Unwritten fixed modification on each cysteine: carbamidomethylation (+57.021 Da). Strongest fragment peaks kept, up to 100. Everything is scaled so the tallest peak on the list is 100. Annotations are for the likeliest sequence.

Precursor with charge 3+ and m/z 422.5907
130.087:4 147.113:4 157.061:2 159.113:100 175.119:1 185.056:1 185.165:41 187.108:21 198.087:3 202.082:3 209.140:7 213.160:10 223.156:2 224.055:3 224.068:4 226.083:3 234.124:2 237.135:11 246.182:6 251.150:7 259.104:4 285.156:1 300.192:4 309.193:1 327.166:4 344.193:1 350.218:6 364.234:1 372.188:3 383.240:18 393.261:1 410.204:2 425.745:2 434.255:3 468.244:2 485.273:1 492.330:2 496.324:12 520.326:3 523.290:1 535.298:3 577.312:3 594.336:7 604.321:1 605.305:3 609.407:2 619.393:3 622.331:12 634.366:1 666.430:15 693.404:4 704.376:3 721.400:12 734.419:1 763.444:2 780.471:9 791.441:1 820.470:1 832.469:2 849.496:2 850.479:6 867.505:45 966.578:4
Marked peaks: 147.113 y1 +K; 246.182 y2 +V; 383.240 y3 +H; 496.324 y4 +L; 609.407 y5 +L; 666.430 y6 +G; 780.471 y7 +N; 867.505 y8 +S; 434.255 y8(2+); 966.578 y9 +V; 187.108 b2 +SV; 300.192 b3 +L; 130.087 y1-NH3; 763.444 y7-NH3; 849.496 y8-H2O; 850.479 y8-NH3; 425.745 y8-NH3(2+); 159.113 a2; 185.165 internal-VL-CO; 202.082 internal-SN; 209.140 internal-HV-CO; 213.160 internal-VL; 223.156 internal-LH-CO; 237.135 internal-HV; 251.150 internal-LH; 259.104 internal-SNG; 285.156 internal-NGL; 350.218 internal-LHV; 364.234 internal-LLH; 372.188 internal-SNGL
Hits: {"SVLVSNGLLHVK": 0.99}
PTMs: none
Molecular formula: C57H100N16O16
Monoisotopic mass: 1264.7503 Da
Share of listed intensity explained: 79%
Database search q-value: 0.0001
Protein: inositol-phosphate phosphatase (KK1_031050, A0A151RXN9)
Location: 201-212
Order not fixed by the main ion series: S1-V2

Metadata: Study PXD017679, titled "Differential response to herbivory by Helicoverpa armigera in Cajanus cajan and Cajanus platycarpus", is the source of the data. The sample analysed here came from Cajanus cajan. Digest: trypsin. The instrument used was Q Exactive HF.